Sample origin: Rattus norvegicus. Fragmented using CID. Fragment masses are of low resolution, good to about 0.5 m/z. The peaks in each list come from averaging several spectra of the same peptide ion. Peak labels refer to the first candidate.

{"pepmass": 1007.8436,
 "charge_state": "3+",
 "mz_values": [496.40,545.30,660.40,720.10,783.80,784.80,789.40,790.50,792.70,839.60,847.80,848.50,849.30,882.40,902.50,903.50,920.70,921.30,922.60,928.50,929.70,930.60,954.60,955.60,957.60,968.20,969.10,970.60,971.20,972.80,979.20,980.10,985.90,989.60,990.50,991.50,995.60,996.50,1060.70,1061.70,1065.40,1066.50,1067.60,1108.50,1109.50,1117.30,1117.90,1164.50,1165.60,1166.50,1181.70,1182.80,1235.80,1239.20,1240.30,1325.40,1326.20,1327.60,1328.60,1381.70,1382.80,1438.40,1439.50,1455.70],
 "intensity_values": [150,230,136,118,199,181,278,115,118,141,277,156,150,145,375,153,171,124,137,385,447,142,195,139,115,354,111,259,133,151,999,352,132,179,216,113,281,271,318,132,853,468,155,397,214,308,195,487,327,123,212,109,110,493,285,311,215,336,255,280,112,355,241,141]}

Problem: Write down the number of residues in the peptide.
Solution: 26 residues in total.

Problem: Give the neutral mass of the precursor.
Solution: 3020.509 Da; that is (m/z − 1.00728) times 3.

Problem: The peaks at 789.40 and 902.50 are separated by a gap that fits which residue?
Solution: The step is 113.10; leucine or isoleucine (L/I) has residue mass 113.08 and matches it.

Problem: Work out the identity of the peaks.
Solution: {"545.30": "y5+", "660.40": "y6+", "789.40": "y7+", "902.50": "y8+", "1065.40": "y9+", "1164.50": "y10+", "1327.60": "y11+", "1455.70": "y12+", "792.70": "y13++", "957.60": "y17++", "882.40": "b7+", "995.60": "b8+", "1108.50": "b9+", "720.10": "b13++", "929.70": "b16++", "979.20": "b17++", "1060.70": "b18++", "1117.30": "b19++", "1181.70": "b20++", "1239.20": "b21++", "1325.40": "b23++", "1381.70": "b24++", "1438.40": "b25++", "847.80": "b15++ or y14-H2O++", "790.50": "y7+ 13C", "903.50": "y8+ 13C", "1066.50": "y9+ 13C", "1109.50": "b9+ 13C", "1328.60": "y11+ 13C"}

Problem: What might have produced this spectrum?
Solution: RNPQKEEIIGSGEQQYVYIEDGDLIK (prob. 0.99)

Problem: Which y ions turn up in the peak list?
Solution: y5, y6, y7, y8, y9, y10, y11, y12, y13 and y17.

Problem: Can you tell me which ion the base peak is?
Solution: You are looking at b17++ at m/z 979.20, which corresponds to the first 17 residues (RNPQKEEIIGSGEQQYV), charge 2+.

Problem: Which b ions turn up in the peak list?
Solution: b7, b8, b9, b13, b16, b17, b18, b19, b20, b21, b23, b24 and b25.